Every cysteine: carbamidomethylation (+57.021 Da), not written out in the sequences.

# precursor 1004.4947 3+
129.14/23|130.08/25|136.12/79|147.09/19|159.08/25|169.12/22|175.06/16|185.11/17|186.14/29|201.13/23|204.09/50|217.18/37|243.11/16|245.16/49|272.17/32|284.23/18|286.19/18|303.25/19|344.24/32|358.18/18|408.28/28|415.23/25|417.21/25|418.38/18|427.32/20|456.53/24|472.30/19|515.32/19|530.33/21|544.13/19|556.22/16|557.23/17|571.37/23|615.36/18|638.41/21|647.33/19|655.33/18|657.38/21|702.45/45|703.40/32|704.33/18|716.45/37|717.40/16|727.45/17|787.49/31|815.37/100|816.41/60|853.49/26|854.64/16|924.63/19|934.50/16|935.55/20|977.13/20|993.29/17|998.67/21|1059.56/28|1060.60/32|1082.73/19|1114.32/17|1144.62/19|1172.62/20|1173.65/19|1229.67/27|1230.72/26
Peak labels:
y1 +K: 147.09
y2 +G: 204.09
y3 +V: 303.25
y4 +N: 417.21
y5 +I: 530.33
y6 +W: 716.45
y7 +H: 853.49
y7^2: 427.32
y8 +A: 924.63
y17^2: 977.13
b2 +RD: 272.17
b3^2 +P: 185.11
b5 +MA: 571.37
b6 +M: 702.45
b7 +L: 815.37
b7^2: 408.28
b9 +PF: 1059.56
b10 +L: 1172.62
b11 +G: 1229.67
b11^2: 615.36
y1-NH3: 130.08
y2-H2O: 186.14
a4: 472.30
a10: 1144.62
a1 or y1-H2O: 129.14
y3-NH3 or b5^2: 286.19
precursor-H2O^3: 998.67
Imm-Y: 136.12
Imm-W: 159.08
y6 iso1: 717.40
b7 iso1: 816.41
y7 iso1: 854.64
Ranked matches: {"RDPMAMLPFLGYNVGDYFAHWINVGK": "firm, 99%"}
Modifications: none; Formula: C141H203N35O35S2; Monoisotopic mass: 3010.4622 Da; Explained intensity: 57%; Bonds covered: 16 of 25; From protein: Phosphoenolpyruvate carboxykinase [GTP] (pckG, A0QP32); Residues: 460-485; Organism: Mycolicibacterium smegmatis; Residues whose order the peaks leave open: R1-D2, M4-A5, P8-F9, Y12-F18

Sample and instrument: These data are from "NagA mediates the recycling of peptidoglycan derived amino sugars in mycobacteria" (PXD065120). The biological material was derived from Mycolicibacterium smegmatis. Recorded for this sample: material: whole cells; medium: Middlebrook 7H9; time: mid-exponential phase (OD600 0.8); genotype: wild type. Proteins were digested with trypsin. MS instrument: Orbitrap Fusion. MS2 resolution: low (0.5 m/z tolerance).